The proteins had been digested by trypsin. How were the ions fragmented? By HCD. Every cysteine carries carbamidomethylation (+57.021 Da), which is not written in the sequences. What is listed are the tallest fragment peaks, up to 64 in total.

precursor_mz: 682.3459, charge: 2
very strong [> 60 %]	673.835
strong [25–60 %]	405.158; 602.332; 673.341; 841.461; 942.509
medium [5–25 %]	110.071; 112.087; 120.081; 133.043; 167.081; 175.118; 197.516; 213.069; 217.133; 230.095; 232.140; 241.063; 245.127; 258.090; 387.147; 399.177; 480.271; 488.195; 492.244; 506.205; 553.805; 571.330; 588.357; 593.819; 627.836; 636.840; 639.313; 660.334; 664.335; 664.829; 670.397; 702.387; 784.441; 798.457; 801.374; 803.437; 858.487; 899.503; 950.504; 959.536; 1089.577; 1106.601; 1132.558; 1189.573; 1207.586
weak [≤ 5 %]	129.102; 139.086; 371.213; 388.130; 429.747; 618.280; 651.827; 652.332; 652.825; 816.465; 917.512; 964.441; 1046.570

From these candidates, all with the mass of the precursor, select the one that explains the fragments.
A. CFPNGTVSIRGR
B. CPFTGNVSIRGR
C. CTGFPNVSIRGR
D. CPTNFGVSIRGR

B, i.e. CPFTGNVSIRGR. Matched fragment ions of the b and y series: 9 for A, 15 for B, 6 for C and 9 for D.

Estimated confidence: 99%
Interpreted peaks:
| m/z | ion |
|---|---|
| 175.118 | y1 |
| 232.140 | y2 |
| 588.357 | y5 |
| 858.487 | y8 |
| 429.747 | y8++ |
| 959.536 | y9 |
| 480.271 | y9++ |
| 1106.601 | y10 |
| 553.805 | y10++ |
| 602.332 | y11++ |
| 258.090 | b2 |
| 405.158 | b3 |
| 506.205 | b4 |
| 1132.558 | b10 |
| 1189.573 | b11 |
| 371.213 | y3-NH3 |
| 571.330 | y5-NH3 |
| 670.397 | y6-NH3 |
| 784.441 | y7-NH3 |
| 841.461 | y8-NH3 |
| 942.509 | y9-NH3 |
| 1089.577 | y10-NH3 |
| 593.819 | y11-NH3++ |
| 387.147 | b3-H2O |
| 488.195 | b4-H2O |
| 133.043 | a1 |
| 230.095 | a2 |
| 673.341 | precursor-H2O++ |
| 673.835 | precursor-NH3++ |
| 217.133 | int. PF-CO |
| 245.127 | int. PF |
| 112.087 | imm R-NH3 |
| 120.081 | imm F |